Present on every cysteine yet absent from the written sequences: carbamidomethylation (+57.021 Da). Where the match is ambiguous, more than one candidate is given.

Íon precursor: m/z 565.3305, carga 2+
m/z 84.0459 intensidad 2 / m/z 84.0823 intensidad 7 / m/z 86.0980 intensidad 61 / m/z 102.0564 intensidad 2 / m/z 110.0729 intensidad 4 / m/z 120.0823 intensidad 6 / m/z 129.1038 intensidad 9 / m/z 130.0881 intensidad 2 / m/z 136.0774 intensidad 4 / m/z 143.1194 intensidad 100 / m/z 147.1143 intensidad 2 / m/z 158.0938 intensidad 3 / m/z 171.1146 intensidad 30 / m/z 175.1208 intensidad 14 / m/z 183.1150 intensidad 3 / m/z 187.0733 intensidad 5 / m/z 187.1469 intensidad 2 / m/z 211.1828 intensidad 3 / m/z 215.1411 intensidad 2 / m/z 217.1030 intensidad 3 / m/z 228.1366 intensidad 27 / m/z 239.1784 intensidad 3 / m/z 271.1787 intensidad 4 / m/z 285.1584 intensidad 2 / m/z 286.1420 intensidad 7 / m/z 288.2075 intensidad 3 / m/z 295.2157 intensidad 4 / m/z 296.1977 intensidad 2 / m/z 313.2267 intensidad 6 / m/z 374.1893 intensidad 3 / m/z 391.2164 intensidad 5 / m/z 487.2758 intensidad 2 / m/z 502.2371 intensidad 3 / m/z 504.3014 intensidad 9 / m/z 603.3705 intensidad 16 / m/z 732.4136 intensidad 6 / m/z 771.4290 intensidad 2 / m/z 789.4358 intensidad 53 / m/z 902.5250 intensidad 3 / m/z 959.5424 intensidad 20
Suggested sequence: not identified

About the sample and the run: Taxon: Borreliella burgdorferi. Experimental condition: strain: B31; time: stationary phase; method: Q Exactive.